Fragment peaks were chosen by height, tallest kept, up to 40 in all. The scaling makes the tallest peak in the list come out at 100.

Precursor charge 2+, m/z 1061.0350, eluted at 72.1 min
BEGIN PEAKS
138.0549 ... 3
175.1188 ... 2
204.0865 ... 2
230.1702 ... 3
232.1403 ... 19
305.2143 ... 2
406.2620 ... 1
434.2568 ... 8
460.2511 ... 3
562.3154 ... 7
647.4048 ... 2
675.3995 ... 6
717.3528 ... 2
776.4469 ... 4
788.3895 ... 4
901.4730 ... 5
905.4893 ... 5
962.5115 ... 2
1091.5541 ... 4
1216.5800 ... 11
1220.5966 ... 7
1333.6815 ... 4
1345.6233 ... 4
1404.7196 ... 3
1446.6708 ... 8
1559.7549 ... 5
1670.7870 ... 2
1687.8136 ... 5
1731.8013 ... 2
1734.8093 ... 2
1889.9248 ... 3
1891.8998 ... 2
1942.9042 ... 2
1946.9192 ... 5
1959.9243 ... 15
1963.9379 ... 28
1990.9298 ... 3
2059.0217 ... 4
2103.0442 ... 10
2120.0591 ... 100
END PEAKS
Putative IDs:
#1 [TMTpro]-EQLTEGEEIAQEIDGR [99%]
PTMs: a TMTpro tag on the N-terminus; Bond coverage: 13 of 15; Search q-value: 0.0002
Annotated peaks:
BEGIN PEAKS
138.0549 ... 3 none
175.1188 ... 2 y1
204.0865 ... 2 none
230.1702 ... 3 none
232.1403 ... 19 y2
305.2143 ... 2 cleaved tag
406.2620 ... 1 a1
434.2568 ... 8 b1
460.2511 ... 3 y4
562.3154 ... 7 b2
647.4048 ... 2 a3
675.3995 ... 6 b3
717.3528 ... 2 y6
776.4469 ... 4 b4
788.3895 ... 4 y7
901.4730 ... 5 y8
905.4893 ... 5 b5
962.5115 ... 2 b6
1091.5541 ... 4 b7
1216.5800 ... 11 y11
1220.5966 ... 7 b8
1333.6815 ... 4 b9
1345.6233 ... 4 y12
1404.7196 ... 3 b10
1446.6708 ... 8 y13
1559.7549 ... 5 y14
1670.7870 ... 2 y15-NH3
1687.8136 ... 5 y15
1731.8013 ... 2 none
1734.8093 ... 2 none
1889.9248 ... 3 b14
1891.8998 ... 2 none
1942.9042 ... 2 none
1946.9192 ... 5 none
1959.9243 ... 15 none
1963.9379 ... 28 none
1990.9298 ... 3 none
2059.0217 ... 4 none
2103.0442 ... 10 none
2120.0591 ... 100 none
END PEAKS

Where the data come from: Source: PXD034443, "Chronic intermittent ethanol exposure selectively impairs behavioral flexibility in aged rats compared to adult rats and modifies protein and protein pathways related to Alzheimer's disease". Sampled organism(s): Rattus norvegicus. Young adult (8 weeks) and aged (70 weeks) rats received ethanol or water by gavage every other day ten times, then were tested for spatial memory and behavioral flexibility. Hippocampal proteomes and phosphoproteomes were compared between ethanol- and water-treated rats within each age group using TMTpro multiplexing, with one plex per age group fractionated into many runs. The sample: material: hippocampus; time: young adult (8 weeks old at start); tmt mix: ethanol gavage and water gavage rats; fraction: 23. Protein cleavage by trypsin. Measurements were performed with Q Exactive HF as the instrument.